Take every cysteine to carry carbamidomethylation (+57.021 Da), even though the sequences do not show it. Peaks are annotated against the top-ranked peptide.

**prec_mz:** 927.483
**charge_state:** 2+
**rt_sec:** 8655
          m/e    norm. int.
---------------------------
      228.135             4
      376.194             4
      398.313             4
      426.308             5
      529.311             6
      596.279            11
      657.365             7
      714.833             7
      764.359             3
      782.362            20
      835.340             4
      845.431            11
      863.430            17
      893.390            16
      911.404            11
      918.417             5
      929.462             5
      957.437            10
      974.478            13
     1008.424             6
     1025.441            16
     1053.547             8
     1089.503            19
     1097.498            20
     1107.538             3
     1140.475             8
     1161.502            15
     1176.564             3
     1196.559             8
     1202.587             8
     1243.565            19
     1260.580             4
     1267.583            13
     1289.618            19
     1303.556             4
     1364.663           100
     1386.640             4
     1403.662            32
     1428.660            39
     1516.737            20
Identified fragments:
957.437  y9
1161.502  y11
1260.580  y12
1428.660  y14
714.833  y14++
863.430  y17++
426.308  b4
1097.498  y11-CH4SO
1364.663  y14-CH4SO
398.313  a4
228.135  internal AVG
What it could be:
1) KLALPAVGM(+15.99)GASYFAADR, good
Modifications: oxidation on M9
Calculated monoisotopic mass: 1852.9506 Da
Intensity explained: 42%
Bonds covered: 5 of 17
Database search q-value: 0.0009
Protein: Dense granule protein 7 (GRA7, O00933)
Stretches of unproven order: L2-L4, P5-A6, G8-M9, G10-R18

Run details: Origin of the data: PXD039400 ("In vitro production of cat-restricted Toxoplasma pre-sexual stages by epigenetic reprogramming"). The study's record names Homo sapiens and Toxoplasma gondii RH. Digestion protease: trypsin. The instrument in this experiment was Q Exactive HF.